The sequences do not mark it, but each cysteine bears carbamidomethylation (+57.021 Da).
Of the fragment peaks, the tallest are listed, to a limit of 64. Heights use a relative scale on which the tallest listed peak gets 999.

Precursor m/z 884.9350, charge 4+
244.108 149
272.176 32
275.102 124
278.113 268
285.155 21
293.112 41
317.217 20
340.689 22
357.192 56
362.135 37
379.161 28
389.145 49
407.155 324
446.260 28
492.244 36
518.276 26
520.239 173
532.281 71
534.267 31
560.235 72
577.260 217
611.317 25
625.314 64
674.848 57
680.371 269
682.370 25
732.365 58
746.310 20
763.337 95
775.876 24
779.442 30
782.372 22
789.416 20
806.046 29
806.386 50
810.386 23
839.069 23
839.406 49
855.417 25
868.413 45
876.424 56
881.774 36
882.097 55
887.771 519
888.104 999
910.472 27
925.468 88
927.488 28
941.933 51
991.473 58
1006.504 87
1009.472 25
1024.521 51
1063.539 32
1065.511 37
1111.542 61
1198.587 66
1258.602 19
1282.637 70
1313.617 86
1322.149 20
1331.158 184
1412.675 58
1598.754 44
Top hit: [+42.0106]-SYNLGWIPPSHIIGSHHWVDSSGGMVPHEAVK
Confidence in the match: 0.99
Calculated monoisotopic mass: 3535.7095 Da
Backbone bonds with an ion: 21 of 31
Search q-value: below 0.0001
Observed mass: 3535.711 Da
Identified fragments:
244.108,internal GW
275.102,b2-H2O
278.113,internal YN
285.155,internal NLG
293.112,b2
317.217,y3
340.689,y6 2+
357.192,internal LGW
379.161,a3
389.145,b3-H2O
407.155,b3
446.260,y4
492.244,a4
520.239,b4
534.267,internal PHEAV
560.235,b5-NH3
577.260,b5
680.371,y6
746.310,b6-NH3
763.337,b6
779.442,y7
789.416,b14 2+
855.417,y24 3+
868.413,y16 2+
876.424,b7
887.771,y25 3+
888.104,y25 3+ M+1
910.472,y8
925.468,y26 3+
1006.504,y28 3+
1024.521,y10
1065.511,y20 2+
1111.542,y11
1198.587,y12
1282.637,y24 2+
1313.617,y13
1322.149,y25-H2O 2+
1331.158,y25 2+
1412.675,y14
1598.754,y15

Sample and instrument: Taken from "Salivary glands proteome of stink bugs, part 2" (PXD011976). The analysed material came from Nezara viridula. Salivary gland proteomes of two phytophagous stink bugs, the invasive brown marmorated stink bug and the native southern green stink bug, were characterised by LC-MS/MS to compare salivary protein functions relevant to plant-insect interactions. This part of the dataset holds the southern green stink bug sample. Recorded for this sample: material: salivary glands; sex and stage: mature female; extract: soluble protein extract, trypsin digest. The peptides result from digestion with trypsin. MS used: Q Exactive Plus.